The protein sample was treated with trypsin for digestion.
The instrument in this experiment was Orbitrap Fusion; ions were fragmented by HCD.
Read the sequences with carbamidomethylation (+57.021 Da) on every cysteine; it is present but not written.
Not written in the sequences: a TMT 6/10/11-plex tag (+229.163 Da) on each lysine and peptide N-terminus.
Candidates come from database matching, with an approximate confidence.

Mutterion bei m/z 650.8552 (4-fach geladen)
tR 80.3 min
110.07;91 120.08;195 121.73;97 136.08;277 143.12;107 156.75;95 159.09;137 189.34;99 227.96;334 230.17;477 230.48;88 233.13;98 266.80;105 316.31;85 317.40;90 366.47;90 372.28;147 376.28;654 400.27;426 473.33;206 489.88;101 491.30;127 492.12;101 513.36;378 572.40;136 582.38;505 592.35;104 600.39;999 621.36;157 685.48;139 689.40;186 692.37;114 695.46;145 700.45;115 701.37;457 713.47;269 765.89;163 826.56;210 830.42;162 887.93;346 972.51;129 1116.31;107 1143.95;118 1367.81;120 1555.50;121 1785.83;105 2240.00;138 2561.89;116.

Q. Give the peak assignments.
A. 230.17 (cleaved tag), 372.28 (a2+), 376.28 (y1+), 400.27 (b2+), 491.30 (y2+), 513.36 (b3+), 572.40 (a4+), 582.38 (b4-H2O+), 592.35 (y3+), 600.39 (b4+), 621.36 (y9++), 685.48 (a5+), 689.40 (y4+), 692.37 (y10-H2O++), 695.46 (b5-H2O+), 701.37 (y10++), 713.47 (b5+), 765.89 (y11++), 826.56 (b6+), 830.42 (y12++), 887.93 (y13++), 972.51 (y7+)

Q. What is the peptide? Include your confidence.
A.
#1 GIISILDEECLRPGEPTDK	high, 99%

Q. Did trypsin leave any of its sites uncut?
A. No missed sites.

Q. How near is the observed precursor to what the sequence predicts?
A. The computed m/z is 650.8556; the error is therefore -0.6 ppm.

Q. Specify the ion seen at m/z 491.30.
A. The ion y2+ gives the peak at m/z 491.30; it corresponds to the last 2 residues (DK), charge 1+.